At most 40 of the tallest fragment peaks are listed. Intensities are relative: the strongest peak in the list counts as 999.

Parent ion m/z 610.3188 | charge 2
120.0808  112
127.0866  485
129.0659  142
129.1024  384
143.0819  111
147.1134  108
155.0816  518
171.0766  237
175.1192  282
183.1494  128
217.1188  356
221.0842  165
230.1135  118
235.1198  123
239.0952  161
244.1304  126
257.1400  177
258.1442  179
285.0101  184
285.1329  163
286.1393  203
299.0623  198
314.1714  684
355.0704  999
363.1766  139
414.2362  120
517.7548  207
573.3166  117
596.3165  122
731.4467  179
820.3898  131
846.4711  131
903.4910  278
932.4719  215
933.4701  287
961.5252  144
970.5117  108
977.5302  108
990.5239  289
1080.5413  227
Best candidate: GATSGDTQTLLR
Match probability: 99%
Modified residues: none; Calculated mass: 1218.6204 Da; Mass error: +2.1 ppm; Intensity explained: 16%; Cleavages seen: 6 of 11; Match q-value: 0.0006; Neutral mass: 1218.623 Da; Residues the ladder does not order: G1-A2, T7-L11
Labelled peaks: 175.12 is y1, 731.45 is y6, 846.47 is y7, 903.49 is y8, 990.52 is y9, 129.07 is b2, 230.11 is b3

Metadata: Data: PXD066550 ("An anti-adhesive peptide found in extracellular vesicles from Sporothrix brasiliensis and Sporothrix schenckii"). The sample was obtained from Sporothrix sp. Extracellular vesicles were isolated from two sporotrichosis agents, Sporothrix brasiliensis and Sporothrix schenckii, grown on solid medium, and their protein cargo was characterised by label-free proteomics to find shared and species-specific components. Three biological replicates per species were run, mostly in technical duplicate. Proteolysis: trypsin. MS/MS on Orbitrap Exploris 480, fragmentation by HCD.